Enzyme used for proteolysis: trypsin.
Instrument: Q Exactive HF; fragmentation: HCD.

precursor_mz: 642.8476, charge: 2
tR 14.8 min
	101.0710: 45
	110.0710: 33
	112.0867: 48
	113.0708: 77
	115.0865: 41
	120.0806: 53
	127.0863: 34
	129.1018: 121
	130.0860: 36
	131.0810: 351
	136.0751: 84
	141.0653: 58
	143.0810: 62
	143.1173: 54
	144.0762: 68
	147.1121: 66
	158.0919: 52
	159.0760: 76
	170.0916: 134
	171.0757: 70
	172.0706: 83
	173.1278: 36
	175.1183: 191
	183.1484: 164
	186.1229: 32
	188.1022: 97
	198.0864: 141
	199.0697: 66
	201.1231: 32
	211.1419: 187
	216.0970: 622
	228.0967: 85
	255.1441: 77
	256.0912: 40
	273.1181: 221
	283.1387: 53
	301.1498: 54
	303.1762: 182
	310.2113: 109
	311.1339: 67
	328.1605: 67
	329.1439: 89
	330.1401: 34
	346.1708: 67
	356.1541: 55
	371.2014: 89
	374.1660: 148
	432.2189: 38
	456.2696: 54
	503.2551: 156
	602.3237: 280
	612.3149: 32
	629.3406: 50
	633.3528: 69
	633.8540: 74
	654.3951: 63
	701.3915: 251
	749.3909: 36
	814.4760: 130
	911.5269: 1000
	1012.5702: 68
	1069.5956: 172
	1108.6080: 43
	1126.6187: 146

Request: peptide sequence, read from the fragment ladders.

Precursor at m/z 642.8476 and 2+, hence neutral mass 1283.681 Da.

y series, read from the C-terminus, starting from water plus a proton (19.018):
y1 175.1183: +156.1005 = R
y ion 303.1762: +128.0579 = tentatively Q, or A + G, order unknown
y ion 432.2189: +129.0427 = E
y ion 503.2551: +71.0362 = A
y ion 602.3237: +99.0686 = V
y ion 701.3915: +99.0678 = V
y ion 814.4760: +113.0845 = L/I
y ion 911.5269: +97.0509 = P
y ion 1012.5702: +101.0433 = T
y ion 1069.5956: +57.0254 = G
y ion 1126.6187: +57.0231 = G
Step from the final y ion to the whole peptide (MH+): 158.07 = T with the terminal +57.02

b fragments, read from the N-terminus, starting with one proton (1.007):
b1 159.0760: +158.0687 = T with the terminal +57.02
b2 216.0970: +57.0210 = G
b3 273.1181: +57.0211 = G
b4 374.1660: +101.0479 = T

Sequence with mass gaps: [+57.0215]-TGGTPLVVAE[128.0579 Da]R. L = Leu or Ile.

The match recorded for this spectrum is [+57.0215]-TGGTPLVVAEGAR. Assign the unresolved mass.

- GA: calculated 128.059, observed 128.0579
The whole peptide comes to 1283.683 Da, against 1283.681 measured.

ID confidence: very likely
Labelled peaks: y9 at 911.53, b2 at 216.10, a1 at 131.08, y6 at 602.32, y7 at 701.39, b3 at 273.12, y1 at 175.12, internal PL at 211.14, y3 at 303.18, y11 at 1069.60, internal PL-CO at 183.15, y5 at 503.26, b4 at 374.17, y12 at 1126.62, b2-H2O at 198.09, y8 at 814.48, internal PLV at 310.21, a2 at 188.10, internal AEGA at 329.14, b1 at 159.08, y10 at 1012.57, a4 at 346.17, b4-H2O at 356.15, y9^2+ at 456.27, y1-NH3 at 158.09, Imm-R-NH3 at 112.09, y12-H2O at 1108.61, y4 at 432.22